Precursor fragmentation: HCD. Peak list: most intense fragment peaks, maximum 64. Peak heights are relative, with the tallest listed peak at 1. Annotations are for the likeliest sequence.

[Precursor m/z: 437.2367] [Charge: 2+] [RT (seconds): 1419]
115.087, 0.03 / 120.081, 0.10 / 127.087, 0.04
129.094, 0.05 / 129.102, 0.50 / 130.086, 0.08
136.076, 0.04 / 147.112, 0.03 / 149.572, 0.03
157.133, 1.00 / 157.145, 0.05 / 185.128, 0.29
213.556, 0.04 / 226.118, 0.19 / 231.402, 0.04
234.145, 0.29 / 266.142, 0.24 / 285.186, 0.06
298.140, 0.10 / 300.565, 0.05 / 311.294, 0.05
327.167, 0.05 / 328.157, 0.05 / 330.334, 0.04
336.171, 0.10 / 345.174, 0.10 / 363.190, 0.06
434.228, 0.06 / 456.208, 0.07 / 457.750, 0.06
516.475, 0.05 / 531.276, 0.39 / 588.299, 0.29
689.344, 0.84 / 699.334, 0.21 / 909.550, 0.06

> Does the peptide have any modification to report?
None to report.

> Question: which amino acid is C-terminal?
Lysine, symbol K.

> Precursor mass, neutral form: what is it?
The calculation (m/z − 1.00728) × 2 returns 872.459 Da.

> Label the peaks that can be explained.
147.11 → y1 +K
234.15 → y2 +S
363.19 → y3 +E
434.23 → y4 +A
531.28 → y5 +P
266.14 → y5 2+
588.30 → y6 +G
689.34 → y7 +T
345.17 → y7 2+
185.13 → b2 +AL
129.10 → y1-H2O
130.09 → y1-NH3
336.17 → y7-H2O 2+
157.13 → a2
226.12 → internal GPA
298.14 → internal PAE
327.17 → internal TGPA

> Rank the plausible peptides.
ALTGPAESK
Confidence: confident, 99%

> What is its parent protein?
Guanine nucleotide-binding protein G(z) subunit alpha (GNAZ, P19086), residues 109 to 117.